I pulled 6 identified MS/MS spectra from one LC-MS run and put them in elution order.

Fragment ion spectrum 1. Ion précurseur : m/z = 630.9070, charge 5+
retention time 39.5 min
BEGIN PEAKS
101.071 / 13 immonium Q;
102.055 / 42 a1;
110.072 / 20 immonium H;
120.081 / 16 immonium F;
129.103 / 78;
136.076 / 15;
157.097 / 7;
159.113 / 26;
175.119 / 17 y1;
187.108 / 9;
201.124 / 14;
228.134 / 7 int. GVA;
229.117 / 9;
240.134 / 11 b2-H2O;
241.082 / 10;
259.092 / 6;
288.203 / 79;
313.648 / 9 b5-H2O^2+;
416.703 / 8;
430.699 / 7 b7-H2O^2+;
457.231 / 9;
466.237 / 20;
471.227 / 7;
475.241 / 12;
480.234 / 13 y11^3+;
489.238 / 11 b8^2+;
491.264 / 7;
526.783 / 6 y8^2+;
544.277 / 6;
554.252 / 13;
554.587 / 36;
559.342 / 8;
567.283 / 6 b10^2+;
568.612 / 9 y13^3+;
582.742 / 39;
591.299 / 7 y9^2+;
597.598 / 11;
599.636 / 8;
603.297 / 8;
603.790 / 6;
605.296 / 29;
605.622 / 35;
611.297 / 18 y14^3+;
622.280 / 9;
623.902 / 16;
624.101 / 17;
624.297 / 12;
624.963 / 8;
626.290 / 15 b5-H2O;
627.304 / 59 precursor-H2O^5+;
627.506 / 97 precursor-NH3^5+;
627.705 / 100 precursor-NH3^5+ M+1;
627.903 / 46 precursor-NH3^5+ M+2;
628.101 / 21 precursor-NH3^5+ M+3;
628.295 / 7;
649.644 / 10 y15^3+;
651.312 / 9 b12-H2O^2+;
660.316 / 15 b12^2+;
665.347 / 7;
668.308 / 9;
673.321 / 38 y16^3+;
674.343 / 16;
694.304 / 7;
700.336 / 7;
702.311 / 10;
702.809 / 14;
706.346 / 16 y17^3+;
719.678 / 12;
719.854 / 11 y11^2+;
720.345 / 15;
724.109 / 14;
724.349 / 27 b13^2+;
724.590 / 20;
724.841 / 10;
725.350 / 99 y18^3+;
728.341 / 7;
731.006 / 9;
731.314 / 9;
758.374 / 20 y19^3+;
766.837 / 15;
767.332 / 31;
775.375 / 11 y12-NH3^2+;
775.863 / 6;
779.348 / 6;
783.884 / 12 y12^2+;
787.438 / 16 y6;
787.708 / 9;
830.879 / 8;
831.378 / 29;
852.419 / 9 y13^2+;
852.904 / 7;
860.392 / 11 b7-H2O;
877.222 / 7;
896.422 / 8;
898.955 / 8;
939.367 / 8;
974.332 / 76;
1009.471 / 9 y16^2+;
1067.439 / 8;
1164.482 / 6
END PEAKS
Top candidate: EKDRDFSVGVADQHQQEEHQLDQQKR - 99%
Modifications: none
Elemental formula: C130H204N44O48
Backbone bonds with an ion: 13 of 25

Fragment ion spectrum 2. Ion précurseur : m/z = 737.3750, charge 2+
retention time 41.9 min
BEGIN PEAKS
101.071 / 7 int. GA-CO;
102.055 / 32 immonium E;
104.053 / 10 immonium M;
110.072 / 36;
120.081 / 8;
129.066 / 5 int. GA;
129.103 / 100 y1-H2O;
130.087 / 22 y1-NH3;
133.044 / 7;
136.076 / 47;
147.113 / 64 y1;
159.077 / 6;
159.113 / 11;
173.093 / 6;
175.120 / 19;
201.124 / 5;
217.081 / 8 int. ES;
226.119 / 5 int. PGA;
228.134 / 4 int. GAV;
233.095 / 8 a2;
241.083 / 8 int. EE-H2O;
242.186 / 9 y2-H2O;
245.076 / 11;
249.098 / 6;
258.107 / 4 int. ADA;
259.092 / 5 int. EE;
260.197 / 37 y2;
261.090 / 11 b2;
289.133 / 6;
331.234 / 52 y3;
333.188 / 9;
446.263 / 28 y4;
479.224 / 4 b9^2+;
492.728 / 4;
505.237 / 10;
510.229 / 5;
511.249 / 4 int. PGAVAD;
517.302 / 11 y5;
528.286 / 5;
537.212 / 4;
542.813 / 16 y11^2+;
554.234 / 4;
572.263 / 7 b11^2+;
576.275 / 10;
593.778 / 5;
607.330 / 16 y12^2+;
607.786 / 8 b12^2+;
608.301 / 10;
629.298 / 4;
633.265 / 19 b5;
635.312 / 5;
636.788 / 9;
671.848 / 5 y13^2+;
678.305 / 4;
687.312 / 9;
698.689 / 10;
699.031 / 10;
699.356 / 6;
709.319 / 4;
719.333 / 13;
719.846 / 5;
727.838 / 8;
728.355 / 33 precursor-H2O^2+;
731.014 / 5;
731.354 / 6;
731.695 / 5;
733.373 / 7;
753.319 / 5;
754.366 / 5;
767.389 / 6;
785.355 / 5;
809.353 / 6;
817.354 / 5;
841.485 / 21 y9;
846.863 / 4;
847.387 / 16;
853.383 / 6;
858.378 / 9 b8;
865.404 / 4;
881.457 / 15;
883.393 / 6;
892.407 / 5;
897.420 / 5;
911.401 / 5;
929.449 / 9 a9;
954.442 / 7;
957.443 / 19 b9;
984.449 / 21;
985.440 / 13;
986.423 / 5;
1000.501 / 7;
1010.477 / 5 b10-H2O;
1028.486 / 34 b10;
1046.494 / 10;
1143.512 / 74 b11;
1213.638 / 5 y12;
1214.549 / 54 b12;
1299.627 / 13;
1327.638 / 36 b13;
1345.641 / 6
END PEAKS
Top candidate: MEESRPGAVADALK - 99%
Modifications: none
Elemental formula: C61H104N18O22S
Backbone bonds with an ion: 10 of 13

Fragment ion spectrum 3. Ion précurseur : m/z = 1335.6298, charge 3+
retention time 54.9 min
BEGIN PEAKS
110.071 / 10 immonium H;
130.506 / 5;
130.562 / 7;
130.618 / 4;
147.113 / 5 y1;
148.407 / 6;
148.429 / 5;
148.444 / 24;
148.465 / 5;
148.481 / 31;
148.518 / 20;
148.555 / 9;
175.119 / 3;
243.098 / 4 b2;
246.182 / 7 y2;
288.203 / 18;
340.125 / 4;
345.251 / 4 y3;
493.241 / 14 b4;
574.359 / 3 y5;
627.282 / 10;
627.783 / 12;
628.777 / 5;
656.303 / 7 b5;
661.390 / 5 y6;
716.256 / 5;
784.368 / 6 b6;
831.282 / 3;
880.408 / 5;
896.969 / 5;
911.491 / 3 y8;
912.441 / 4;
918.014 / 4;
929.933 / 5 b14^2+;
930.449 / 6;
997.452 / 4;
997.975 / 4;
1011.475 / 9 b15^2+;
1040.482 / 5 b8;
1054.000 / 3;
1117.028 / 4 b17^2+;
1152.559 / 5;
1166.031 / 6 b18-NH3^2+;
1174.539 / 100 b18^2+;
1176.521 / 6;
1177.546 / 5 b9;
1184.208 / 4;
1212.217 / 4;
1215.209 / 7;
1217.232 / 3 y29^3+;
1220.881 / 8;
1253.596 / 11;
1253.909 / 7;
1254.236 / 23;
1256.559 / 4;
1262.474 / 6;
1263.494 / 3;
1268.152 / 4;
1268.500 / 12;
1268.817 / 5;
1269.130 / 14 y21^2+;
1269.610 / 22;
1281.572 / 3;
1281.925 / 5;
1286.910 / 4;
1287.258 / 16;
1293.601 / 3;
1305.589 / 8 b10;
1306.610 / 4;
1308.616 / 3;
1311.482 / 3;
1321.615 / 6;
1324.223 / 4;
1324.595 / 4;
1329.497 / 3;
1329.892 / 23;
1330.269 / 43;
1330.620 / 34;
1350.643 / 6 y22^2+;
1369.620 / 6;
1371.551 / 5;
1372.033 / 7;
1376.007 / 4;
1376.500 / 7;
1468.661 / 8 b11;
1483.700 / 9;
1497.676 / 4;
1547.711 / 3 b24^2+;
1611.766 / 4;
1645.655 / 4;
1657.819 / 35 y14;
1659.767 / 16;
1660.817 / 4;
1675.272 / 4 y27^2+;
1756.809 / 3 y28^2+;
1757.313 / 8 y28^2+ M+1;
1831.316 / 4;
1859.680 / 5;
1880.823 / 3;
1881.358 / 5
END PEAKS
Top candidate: (+42.01)-AELHYQQQHQYPHRYPNDPYEQQTSYSTQVVK - 99%
Modifications: acetylation on the N-terminus
Elemental formula: C178H254N50O57
Backbone bonds with an ion: 19 of 31
Apparently also in the isolation window: SDHSSSDDESSKPC(+57.02)C(+57.02)DLC(+57.02)MC(+57.02)TASMPPQC(+57.02)HC(+57.02)ADIR, 3+, precursor 1334.51. Ions: 175.119 = y1 | 288.203 = y2 | 340.125 = b3 | 716.256 = b7 | 831.282 = b8 | 1262.474 = b12

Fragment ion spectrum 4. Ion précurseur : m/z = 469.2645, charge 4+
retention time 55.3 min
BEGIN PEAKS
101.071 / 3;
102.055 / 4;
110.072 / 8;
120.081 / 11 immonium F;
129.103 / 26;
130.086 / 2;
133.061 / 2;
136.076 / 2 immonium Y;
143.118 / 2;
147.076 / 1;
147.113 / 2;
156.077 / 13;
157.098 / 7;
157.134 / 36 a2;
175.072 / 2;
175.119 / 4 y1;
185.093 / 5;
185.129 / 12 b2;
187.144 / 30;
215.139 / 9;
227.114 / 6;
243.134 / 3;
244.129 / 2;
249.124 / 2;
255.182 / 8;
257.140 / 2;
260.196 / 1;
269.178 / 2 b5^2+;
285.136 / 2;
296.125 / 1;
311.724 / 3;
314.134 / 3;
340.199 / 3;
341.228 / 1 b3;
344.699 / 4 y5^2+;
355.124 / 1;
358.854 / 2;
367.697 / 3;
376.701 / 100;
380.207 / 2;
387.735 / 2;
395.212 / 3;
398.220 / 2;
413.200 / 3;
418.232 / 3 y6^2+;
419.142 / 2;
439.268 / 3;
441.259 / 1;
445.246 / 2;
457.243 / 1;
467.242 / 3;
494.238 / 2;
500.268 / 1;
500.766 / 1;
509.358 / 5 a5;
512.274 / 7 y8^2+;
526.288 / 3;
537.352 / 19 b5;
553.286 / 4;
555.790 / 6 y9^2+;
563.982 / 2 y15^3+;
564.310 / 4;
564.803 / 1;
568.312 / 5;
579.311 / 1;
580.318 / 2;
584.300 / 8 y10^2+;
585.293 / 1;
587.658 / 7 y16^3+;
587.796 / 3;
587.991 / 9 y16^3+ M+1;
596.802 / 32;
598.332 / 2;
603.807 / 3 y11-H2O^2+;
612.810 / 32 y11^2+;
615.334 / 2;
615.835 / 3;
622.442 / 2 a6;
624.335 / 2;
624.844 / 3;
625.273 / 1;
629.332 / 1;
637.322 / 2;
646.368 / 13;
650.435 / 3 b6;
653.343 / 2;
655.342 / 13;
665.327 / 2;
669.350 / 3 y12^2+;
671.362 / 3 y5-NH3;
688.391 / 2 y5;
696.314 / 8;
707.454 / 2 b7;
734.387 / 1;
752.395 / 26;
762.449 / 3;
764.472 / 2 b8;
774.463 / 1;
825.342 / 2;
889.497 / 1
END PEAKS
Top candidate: LARPVLGGSSTFPYPRR - 99%
Modifications: none
Elemental formula: C85H136N26O22
Backbone bonds with an ion: 11 of 16

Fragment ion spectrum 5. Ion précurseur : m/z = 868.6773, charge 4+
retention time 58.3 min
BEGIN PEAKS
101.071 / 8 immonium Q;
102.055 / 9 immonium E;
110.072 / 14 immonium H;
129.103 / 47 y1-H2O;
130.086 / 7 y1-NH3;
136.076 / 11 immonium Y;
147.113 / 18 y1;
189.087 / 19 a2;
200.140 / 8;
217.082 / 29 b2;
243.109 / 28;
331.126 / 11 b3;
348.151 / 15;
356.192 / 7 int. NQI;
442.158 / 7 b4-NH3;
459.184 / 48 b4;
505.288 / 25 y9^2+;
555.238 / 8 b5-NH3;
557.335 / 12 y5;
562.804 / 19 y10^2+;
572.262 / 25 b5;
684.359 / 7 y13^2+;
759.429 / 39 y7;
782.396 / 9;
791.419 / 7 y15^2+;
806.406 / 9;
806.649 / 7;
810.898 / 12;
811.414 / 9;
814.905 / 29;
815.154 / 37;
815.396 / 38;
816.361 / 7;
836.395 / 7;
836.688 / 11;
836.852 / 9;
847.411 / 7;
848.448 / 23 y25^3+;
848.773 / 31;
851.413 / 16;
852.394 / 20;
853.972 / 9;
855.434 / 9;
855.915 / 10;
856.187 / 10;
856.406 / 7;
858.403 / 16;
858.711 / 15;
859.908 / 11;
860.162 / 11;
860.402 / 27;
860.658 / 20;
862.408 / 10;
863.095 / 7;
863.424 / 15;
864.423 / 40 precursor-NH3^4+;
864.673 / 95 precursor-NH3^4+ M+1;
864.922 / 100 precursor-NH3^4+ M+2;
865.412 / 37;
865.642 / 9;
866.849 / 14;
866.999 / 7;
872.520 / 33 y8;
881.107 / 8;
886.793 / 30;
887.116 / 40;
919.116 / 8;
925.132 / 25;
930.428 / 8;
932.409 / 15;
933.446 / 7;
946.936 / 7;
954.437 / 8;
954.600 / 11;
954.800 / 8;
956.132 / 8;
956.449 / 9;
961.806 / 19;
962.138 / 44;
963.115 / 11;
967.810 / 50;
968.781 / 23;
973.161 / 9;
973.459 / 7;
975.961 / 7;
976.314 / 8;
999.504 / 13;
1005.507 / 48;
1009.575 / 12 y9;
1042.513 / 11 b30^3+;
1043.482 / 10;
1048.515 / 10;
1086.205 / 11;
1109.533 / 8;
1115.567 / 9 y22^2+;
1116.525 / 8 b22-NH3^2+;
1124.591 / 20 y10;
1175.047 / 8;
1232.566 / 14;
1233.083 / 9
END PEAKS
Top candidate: SENQIQDNGQKGYGGAKDTIGSVDHITTPLAEK - 90%
Modifications: none
Elemental formula: C146H235N43O55
Backbone bonds with an ion: 15 of 32

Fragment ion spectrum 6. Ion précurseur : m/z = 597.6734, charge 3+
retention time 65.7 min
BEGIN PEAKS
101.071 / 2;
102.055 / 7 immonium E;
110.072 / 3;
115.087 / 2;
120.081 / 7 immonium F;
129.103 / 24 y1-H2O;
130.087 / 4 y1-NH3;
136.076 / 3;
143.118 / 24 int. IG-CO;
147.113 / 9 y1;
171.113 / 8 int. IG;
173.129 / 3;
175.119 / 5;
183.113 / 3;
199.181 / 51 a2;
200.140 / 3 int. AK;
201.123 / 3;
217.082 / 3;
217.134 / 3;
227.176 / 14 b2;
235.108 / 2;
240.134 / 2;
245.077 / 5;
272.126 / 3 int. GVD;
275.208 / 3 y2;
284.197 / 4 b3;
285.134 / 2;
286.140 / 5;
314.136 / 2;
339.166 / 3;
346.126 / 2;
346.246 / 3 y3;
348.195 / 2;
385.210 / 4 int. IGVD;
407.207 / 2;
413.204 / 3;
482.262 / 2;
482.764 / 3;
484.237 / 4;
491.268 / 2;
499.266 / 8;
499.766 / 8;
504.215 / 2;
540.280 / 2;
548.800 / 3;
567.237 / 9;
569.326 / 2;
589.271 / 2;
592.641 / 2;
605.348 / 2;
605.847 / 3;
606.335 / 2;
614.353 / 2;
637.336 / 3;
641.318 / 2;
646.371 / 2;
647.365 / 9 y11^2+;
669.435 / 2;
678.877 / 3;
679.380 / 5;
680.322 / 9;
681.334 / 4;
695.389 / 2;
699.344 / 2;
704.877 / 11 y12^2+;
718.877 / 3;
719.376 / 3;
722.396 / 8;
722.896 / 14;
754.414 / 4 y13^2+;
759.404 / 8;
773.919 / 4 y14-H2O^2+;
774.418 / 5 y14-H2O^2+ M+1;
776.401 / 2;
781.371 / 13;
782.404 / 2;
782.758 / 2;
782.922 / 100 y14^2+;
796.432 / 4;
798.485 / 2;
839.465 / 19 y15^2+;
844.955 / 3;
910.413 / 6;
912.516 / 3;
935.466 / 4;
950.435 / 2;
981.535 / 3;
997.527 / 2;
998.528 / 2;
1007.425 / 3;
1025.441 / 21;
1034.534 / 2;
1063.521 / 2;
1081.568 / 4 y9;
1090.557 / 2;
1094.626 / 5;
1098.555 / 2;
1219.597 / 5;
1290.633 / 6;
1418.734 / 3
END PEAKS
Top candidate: IIGVDLVSSRFEEAKK - 99%
Modifications: none
Elemental formula: C80H135N21O25
Backbone bonds with an ion: 9 of 15

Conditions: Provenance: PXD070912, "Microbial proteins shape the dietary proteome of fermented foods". Bead-beating lysis in 5% SDS, S-Trap digestion with trypsin, 1 µg peptides on 75 cm PepMap C18 nanoLC, 140 min gradient, Orbitrap Exploris 480 DDA top-15. Sample details: material: tempeh; extract: SDS lysate, S-Trap tryptic peptides. Enzyme: trypsin. The peptide ions were fragmented by HCD; the mass spectrometer was Orbitrap Exploris 480.